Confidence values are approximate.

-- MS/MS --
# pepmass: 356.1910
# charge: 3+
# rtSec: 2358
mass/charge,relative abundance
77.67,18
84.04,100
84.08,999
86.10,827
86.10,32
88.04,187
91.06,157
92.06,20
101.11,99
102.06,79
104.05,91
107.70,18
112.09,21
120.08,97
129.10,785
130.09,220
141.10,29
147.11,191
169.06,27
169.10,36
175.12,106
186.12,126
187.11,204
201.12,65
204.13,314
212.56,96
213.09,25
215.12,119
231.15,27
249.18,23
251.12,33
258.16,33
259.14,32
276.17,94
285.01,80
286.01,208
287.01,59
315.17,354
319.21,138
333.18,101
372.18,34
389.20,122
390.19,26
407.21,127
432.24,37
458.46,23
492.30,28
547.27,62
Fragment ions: 147.11: y1; 204.13: y2; 333.18: y3; 432.24: y4; 547.27: y5; 276.17: b2; 407.21: b3; 129.10: y1-H2O; 130.09: y1-NH3; 186.12: y2-H2O; 187.11: y2-NH3; 315.17: y3-H2O; 258.16: b2-H2O; 259.14: b2-NH3; 389.20: b3-H2O; 101.11: a1; 84.04: immonium E-H2O; 84.08: immonium K-NH3; 86.10: immonium L/I; 88.04: immonium D; 102.06: immonium E; 104.05: immonium M; 120.08: immonium F
Best hit: KFMIDVEGK
Probability correct: 99%
PTMs: none; Elemental formula: C48H79N11O14S; Precursor mass error: -1.6 ppm; Bond coverage: 7 of 8; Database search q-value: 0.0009; Neutral mass: 1065.551 Da; Residues the ladder does not order: K1-F2

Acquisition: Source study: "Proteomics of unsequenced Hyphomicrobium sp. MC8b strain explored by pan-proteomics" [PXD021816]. This one is from Hyphomicrobium sp. MC8b. Experimental condition: strain: MC8b; material: cells; medium: mineral minimal medium; time: exponential phase; genome: PRJEB40967. enzyme=trypsin. Acquisition was done on Q Exactive HF.